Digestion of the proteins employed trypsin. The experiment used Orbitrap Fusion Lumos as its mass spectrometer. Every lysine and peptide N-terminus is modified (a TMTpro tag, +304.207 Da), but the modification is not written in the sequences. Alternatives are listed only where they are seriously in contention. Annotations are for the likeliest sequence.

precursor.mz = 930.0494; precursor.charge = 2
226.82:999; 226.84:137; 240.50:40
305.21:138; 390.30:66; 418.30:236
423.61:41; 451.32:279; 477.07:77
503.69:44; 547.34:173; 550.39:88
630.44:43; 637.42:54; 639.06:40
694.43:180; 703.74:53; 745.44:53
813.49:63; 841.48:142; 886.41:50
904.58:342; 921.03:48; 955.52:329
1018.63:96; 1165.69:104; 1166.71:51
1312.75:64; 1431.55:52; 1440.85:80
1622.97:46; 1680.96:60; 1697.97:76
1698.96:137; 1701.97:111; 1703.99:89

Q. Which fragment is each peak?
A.
305.21 → whole tag
390.30 → a1
418.30 → b1
451.32 → y1
547.34 → b2
550.39 → y2
637.42 → y3
813.49 → a4
841.48 → b4
904.58 → y6
921.03 → p-H2O^2+
955.52 → b5
1018.63 → y7
1165.69 → y8
1312.75 → y9

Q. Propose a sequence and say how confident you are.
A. LEFFNPLGSVK, probability 0.99

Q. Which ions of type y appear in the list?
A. y1, y2, y3, y6, y7, y8 and y9.

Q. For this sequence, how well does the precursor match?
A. Error in ppm: -0.4 (calculated m/z 930.0498).

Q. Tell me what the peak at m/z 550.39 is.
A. m/z 550.39 is y2: the last 2 residues (VK), charge 1+.

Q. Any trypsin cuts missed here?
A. No, none.